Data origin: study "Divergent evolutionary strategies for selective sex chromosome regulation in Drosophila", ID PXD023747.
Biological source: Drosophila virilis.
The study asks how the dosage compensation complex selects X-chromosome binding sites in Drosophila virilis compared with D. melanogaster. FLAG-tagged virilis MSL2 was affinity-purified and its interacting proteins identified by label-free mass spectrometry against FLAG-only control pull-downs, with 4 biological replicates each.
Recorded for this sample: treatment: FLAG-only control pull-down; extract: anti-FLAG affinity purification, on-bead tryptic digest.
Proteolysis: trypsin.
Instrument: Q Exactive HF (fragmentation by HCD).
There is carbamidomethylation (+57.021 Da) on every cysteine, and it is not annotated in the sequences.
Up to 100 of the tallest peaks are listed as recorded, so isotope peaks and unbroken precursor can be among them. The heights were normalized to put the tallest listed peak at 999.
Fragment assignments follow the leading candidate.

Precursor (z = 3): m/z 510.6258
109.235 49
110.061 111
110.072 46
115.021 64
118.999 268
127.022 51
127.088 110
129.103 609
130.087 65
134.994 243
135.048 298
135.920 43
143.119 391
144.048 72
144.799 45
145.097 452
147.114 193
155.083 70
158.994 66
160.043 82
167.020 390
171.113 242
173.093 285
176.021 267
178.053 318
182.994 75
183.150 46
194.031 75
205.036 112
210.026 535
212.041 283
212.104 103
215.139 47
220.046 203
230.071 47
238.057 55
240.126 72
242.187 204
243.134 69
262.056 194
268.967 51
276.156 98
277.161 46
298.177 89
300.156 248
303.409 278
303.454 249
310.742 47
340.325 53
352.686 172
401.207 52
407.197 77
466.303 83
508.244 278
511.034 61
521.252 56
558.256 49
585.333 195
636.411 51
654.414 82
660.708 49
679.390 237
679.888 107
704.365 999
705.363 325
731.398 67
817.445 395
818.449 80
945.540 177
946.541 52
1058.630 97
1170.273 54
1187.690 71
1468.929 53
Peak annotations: 147.11 = y1; 276.16 = y2; 407.20 = y3; 508.24 = y4; 704.37 = y6; 352.69 = y6²⁺; 817.45 = y7; 945.54 = y8; 1058.63 = y9; 679.39 = y12²⁺; 173.09 = b2; 129.10 = y1-H2O; 130.09 = y1-NH3; 155.08 = b2-H2O; 212.10 = b3-H2O; 145.10 = a2; 298.18 = int PVT; 300.16 = int GIE; 558.26 = int PVTME; 679.89 = y12²⁺ iso1; 705.36 = y6 iso1; 818.45 = y7 iso1; 946.54 = y8 iso1
Assignment: ATGIELKLPVTMEK (confidence 99%)
PTMs: none
Calculated mass: 1528.8535 Da
Error: +1.4 ppm
Organism: Drosophila virilis
Precursor neutral mass: 1528.856 Da
Residues the ladder does not order: A1-T2, G3-E5, P9-V10